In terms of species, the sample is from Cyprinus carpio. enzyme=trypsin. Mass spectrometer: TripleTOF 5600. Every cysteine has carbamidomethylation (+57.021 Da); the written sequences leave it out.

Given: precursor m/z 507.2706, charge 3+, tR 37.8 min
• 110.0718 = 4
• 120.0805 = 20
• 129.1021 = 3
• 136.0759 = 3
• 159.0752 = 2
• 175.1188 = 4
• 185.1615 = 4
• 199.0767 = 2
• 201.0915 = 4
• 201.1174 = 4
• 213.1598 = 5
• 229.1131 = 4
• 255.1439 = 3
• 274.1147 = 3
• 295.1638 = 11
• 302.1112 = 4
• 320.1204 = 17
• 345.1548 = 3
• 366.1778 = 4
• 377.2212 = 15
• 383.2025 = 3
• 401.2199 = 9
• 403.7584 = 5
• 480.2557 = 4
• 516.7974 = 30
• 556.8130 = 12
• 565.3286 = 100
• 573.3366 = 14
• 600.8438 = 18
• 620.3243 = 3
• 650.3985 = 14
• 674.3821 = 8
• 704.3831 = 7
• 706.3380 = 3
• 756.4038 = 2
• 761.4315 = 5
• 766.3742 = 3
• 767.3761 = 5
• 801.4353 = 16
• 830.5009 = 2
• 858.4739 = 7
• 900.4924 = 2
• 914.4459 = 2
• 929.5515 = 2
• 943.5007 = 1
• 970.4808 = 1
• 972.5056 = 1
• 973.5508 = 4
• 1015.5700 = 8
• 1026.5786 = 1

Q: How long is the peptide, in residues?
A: The peptide has 14 residues.

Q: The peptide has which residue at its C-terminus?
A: Arginine, R.

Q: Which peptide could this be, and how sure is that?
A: {"GDFAPPERPPALPR": "99%"}

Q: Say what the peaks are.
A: 120.0805 Imm-F, 175.1188 y1, 255.1439 y2-NH3, 302.1112 b3-H2O, 320.1204 b3, 383.2025 internal-PER, 403.7584 y7++, 480.2557 internal-PPER, 516.7974 y9++, 556.8130 y10-NH3++, 565.3286 y10++, 600.8438 y11++, 650.3985 y6, 674.3821 y12++, 1015.5700 y9-NH3

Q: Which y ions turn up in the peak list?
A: y1, y6, y7, y9, y10, y11 and y12.